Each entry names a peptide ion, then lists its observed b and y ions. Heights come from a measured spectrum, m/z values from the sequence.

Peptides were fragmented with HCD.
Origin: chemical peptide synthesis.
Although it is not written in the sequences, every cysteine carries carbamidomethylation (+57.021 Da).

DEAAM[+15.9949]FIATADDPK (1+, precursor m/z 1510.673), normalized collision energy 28
244.17=639 "y2"
316.11=70 "b3"
359.19=130 "y3"
387.15=180 "b4"
534.19=370 "b5"
545.26=300 "y5"
646.30=539 "y6"
681.25=769 "b6"
717.34=709 "y7"
794.34=999 "b7"
830.43=200 "y8"
865.38=619 "b8"
966.42=360 "b9"
977.49=180 "y9"
1037.46=170 "b10"
1152.49=120 "b11"
1267.51=649 "b12"
1395.65=70 "y13"

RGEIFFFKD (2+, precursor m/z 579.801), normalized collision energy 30
134.04=30 "y1"
262.14=450 "y2"
302.17=10 "b5^2"
343.17=40 "b3"
375.70=30 "b6^2"
409.21=140 "y3"
456.26=100 "b4"
513.28=10 "b8^2"
556.28=30 "y4"
603.32=340 "b5"
703.34=20 "y5"
750.39=729 "b6"
897.46=999 "b7"

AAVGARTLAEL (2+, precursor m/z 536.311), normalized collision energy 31
132.10=659 "y1"
143.08=380 "b2"
242.15=809 "b3"
261.14=100 "y2"
299.17=40 "b4"
332.18=50 "y3"
465.27=50 "y9^2"
470.76=40 "b10^2"
526.31=70 "b6"
627.36=60 "b7"
702.41=80 "y6"
740.44=280 "b8"
773.45=120 "y7"
811.48=579 "b9"
830.47=999 "y8"
929.54=380 "y9"
940.52=509 "b10"
1000.58=50 "y10"

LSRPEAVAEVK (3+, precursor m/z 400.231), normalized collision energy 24
147.11=70 "y1"
201.12=80 "b2"
246.18=140 "y2"
273.17=20 "y5^2"
292.16=20 "b5^2"
327.68=40 "b6^2"
375.22=20 "y3"
377.22=10 "b7^2"
421.73=10 "y8^2"
446.26=170 "y4"
499.79=80 "y9^2"
543.30=999 "y10^2"
545.33=60 "y5"
583.32=60 "b5"
616.37=30 "y6"
654.36=180 "b6"
753.43=30 "b7"
824.46=20 "b8"
842.46=20 "y8"

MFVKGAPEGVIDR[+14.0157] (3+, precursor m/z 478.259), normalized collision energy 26
189.13=250 "y1"
279.12=230 "b2"
287.17=40 "y5^2"
304.16=210 "y2"
366.20=50 "b7^2"
400.22=240 "y7^2"
417.25=999 "y3"
516.31=70 "y4"
528.30=330 "y10^2"
573.34=719 "y5"
577.83=470 "y11^2"
634.34=300 "b6"
651.36=619 "y12^2"
702.38=150 "y6"
799.43=330 "y7"
860.43=60 "b8"
917.45=360 "b9"
927.49=280 "y9"
1016.52=50 "b10"

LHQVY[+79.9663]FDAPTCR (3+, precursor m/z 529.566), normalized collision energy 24
175.12=20 "y1"
251.15=40 "b2"
267.13=729 "y4^2"
302.65=130 "y5^2"
335.15=40 "y2"
361.16=110 "b5^2"
379.21=70 "b3"
433.69=10 "y7^2"
436.20=210 "y3"
478.28=200 "b4"
492.20=230 "b7^2"
527.72=40 "b8^2"
533.25=999 "y4"
604.29=170 "y5"
719.31=140 "y6"
721.31=350 "b5"
866.38=20 "y7"
868.38=70 "b6"
983.40=320 "b7"
1054.44=190 "b8"

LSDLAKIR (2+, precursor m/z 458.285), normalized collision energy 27
175.12=90 "y1"
201.12=230 "b2"
288.20=90 "y2"
300.71=120 "y5^2"
316.15=300 "b3"
358.23=360 "y6^2"
401.74=999 "y7^2"
416.30=210 "y3"
429.23=40 "b4"
487.34=539 "y4"
500.27=30 "b5"
600.42=270 "y5"
628.37=10 "b6"
715.45=539 "y6"
741.45=30 "b7"
802.48=490 "y7"

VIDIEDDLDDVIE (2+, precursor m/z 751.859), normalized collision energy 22
148.06=470 "y1"
213.16=90 "b2"
261.14=999 "y2"
328.19=110 "b3"
570.31=80 "b5"
800.37=60 "b7"
913.45=110 "b8"
1028.48=60 "b9"
1143.51=719 "b10"
1242.57=849 "b11"
1355.66=110 "b12"

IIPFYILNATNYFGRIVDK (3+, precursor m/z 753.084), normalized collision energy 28
147.11=63 "y1"
227.18=278 "b2"
262.14=51 "y2"
324.23=76 "b3"
344.21=38 "y6^2"
361.21=13 "y3"
471.30=101 "b4"
474.29=152 "y4"
606.82=139 "y10^2"
630.39=303 "y5"
634.36=63 "b5"
642.34=38 "y11^2"
687.41=531 "y6"
699.36=202 "y12^2"
755.90=240 "y13^2"
812.45=594 "y14^2"
834.48=278 "y7"
860.53=25 "b7"
893.98=594 "y15^2"
967.51=809 "y16^2"
974.57=76 "b8"
997.55=190 "y8"
998.56=25 "b17^2"
1016.04=885 "y17^2"
1045.61=76 "b9"
1072.58=999 "y18^2"
1111.59=253 "y9"
1212.64=63 "y10"
1260.70=126 "b11"
1283.67=13 "y11"
1397.72=25 "y12"
1423.76=89 "b12"

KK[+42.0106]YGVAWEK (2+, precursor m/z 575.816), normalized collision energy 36
147.11=857 "y1"
276.16=634 "y2"
299.21=492 "b2"
462.23=682 "y3"
519.29=79 "b4"
533.27=634 "y4"
618.36=333 "b5"
632.34=127 "y5"
689.40=999 "b6"
852.43=952 "y7"
875.48=270 "b7"
1004.52=127 "b8"
1022.53=508 "y8"

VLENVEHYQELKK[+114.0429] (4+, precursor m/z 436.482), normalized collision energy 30
213.16=649 "b2"
251.67=30 "y3^2"
261.16=709 "y1"
342.20=40 "b3"
389.25=450 "y2"
456.25=90 "b4"
461.75=30 "y6^2"
530.28=539 "y7^2"
555.31=30 "b5"
594.80=280 "y8^2"
631.38=230 "y4"
644.34=629 "y9^2"
701.36=999 "y10^2"
759.44=210 "y5"
765.88=819 "y11^2"
922.50=340 "y6"
1059.56=150 "y7"
1188.60=70 "y8"